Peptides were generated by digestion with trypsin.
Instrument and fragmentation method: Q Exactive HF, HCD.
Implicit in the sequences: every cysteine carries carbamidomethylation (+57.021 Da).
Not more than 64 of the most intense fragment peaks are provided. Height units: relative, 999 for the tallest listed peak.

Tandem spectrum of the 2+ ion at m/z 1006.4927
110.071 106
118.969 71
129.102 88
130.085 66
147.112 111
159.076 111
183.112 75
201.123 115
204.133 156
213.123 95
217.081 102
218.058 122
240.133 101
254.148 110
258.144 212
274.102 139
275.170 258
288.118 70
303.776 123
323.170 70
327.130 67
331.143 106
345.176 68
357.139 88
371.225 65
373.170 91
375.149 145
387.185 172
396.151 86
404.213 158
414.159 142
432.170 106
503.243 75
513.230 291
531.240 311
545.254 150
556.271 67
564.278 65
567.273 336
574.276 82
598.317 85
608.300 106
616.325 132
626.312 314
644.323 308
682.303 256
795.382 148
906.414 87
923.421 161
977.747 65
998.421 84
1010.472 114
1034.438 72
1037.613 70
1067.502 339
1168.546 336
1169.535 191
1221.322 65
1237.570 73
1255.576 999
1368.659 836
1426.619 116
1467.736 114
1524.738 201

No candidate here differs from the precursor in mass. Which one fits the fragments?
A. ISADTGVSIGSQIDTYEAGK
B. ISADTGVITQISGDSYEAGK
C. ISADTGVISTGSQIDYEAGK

The answer is ISADTGVISTGSQIDYEAGK, option C. How many b and y ions does each candidate match? 14 for A, 13 for B and 18 for C.

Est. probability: 99%
Identified fragments: 1255.576 [y12], 1368.659 [y13], 1067.502 [y10], 1168.546 [y11], 567.273 [y5], 626.312 [b7-H2O], 644.323 [b7], 275.170 [y3], 682.303 [y6], 258.144 [y3-NH3], 1524.738 [y15], 387.185 [b4], 404.213 [y4], 204.133 [y2], 545.254 [b6], 795.382 [y7], 375.149 [int. SADT], 274.102 [int. SAD], 616.325 [a7], 201.123 [b2], 1010.472 [y9], 1467.736 [y14], 159.076 [int. SA], 147.112 [y1], 254.148 [b3-H2O], 217.081 [int. DT], 373.170 [int. DTGV], 129.102 [y1-H2O], 906.414 [y8-NH3], 183.112 [b2-H2O], 1237.570 [y12-H2O], 288.118 [int. ADT], 130.085 [y1-NH3], 371.225 [int. TGVI]